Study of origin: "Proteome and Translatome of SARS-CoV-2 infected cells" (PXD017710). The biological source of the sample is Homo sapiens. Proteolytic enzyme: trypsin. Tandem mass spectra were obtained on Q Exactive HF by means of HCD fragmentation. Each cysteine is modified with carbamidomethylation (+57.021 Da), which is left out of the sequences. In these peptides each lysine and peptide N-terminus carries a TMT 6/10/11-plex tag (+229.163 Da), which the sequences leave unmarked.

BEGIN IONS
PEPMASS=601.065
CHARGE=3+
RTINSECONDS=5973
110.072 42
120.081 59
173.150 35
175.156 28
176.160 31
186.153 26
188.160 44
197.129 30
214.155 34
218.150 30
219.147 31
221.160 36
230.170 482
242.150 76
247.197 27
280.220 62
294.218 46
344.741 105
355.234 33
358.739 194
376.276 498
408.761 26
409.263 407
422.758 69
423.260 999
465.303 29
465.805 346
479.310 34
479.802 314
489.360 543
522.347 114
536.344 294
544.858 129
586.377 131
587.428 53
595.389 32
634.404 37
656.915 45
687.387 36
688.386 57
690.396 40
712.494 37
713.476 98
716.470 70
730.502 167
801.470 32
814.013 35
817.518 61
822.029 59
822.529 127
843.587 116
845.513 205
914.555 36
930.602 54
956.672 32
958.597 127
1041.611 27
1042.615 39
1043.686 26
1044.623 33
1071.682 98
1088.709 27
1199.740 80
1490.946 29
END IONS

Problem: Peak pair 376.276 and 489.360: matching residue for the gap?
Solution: Gap 113.084: leucine or isoleucine (L/I), residue mass 113.084.

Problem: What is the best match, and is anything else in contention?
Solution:
1. KEEILQILK, confident, 99%

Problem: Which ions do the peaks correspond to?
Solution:
* 214.155 = internal-LQ-CO
* 230.170 = intact tag
* 242.150 = internal-LQ
* 294.218 = b(1)++
* 355.234 = internal-ILQ
* 358.739 = b(2)++
* 376.276 = y(1)
* 423.260 = b(3)++
* 479.802 = b(4)++
* 489.360 = y(2)
* 536.344 = b(5)++
* 587.428 = b(1)
* 595.389 = precursor-NH3+++
* 656.915 = b(7)++
* 712.494 = y(4)-H2O
* 713.476 = y(4)-NH3
* 716.470 = b(2)
* 730.502 = y(4)
* 817.518 = a(3)
* 843.587 = y(5)
* 845.513 = b(3)
* 930.602 = a(4)
* 956.672 = y(6)
* 958.597 = b(4)
* 1043.686 = a(5)
* 1071.682 = b(5)
* 1199.740 = b(6)

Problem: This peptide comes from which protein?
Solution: Microsomal triglyceride transfer protein large subunit (MTTP, P55157), residues 341 to 349.

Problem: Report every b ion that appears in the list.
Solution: b1, b2, b3, b4, b5, b6 and b7.